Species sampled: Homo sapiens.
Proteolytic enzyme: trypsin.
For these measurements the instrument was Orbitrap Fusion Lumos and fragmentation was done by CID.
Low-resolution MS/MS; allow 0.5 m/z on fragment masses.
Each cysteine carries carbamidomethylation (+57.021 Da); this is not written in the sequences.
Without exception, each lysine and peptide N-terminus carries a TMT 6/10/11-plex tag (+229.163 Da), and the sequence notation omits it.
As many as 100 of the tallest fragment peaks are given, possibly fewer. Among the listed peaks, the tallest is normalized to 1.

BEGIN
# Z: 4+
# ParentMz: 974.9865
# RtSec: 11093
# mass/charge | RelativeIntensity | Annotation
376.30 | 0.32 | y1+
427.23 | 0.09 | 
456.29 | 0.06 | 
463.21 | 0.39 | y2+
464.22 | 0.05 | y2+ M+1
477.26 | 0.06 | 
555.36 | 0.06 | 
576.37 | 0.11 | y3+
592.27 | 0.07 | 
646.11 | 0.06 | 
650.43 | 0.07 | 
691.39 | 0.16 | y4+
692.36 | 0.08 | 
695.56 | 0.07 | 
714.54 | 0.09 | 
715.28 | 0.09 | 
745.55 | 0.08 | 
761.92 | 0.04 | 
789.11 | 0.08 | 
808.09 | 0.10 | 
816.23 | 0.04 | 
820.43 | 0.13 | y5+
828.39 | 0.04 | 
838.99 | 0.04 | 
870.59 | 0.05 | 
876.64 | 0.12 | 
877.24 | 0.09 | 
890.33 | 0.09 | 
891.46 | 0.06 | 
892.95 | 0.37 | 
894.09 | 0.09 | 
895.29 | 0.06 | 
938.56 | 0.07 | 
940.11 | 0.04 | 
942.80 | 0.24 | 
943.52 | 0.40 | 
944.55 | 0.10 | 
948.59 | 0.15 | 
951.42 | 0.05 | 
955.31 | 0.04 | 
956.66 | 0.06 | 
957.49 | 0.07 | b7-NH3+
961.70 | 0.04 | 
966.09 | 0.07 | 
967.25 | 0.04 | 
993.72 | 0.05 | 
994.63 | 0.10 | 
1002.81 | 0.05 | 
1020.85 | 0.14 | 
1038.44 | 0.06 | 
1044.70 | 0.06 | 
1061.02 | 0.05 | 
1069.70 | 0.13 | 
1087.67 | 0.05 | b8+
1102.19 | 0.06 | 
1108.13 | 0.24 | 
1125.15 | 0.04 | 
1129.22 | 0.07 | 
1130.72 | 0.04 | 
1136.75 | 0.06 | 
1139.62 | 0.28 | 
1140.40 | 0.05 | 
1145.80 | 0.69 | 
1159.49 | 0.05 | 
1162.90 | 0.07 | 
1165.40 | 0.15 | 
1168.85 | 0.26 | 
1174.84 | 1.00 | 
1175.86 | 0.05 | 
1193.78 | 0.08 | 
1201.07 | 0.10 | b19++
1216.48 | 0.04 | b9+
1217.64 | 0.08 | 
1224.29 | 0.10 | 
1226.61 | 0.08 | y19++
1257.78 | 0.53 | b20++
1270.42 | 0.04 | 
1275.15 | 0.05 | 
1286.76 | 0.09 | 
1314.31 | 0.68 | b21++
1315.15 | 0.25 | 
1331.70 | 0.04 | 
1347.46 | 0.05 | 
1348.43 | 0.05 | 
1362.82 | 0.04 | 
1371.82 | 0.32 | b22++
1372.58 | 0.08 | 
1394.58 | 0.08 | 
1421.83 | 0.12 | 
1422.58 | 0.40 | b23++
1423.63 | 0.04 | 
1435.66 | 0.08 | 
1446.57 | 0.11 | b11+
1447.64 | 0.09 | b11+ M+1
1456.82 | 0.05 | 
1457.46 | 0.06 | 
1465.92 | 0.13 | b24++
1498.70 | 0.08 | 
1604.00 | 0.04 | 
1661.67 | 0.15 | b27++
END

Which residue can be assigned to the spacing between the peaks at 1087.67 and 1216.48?
The peaks are 128.81 apart, matching glutamate (E) with residue mass 129.04.

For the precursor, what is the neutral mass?
(m/z − 1.00728) × 4 = 3895.917 Da.

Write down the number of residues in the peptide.
30 residues long.

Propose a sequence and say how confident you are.
1. IEDSGENLETEPLESQDRELLDTSFEDLSK (prob. 0.99)

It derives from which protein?
Ribonuclease P protein subunit p38 (RPP38, P78345), residues 212 to 241.

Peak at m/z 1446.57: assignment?
The signal at m/z 1446.57 is annotated b11+: the first 11 residues (IEDSGENLETE), charge 1+.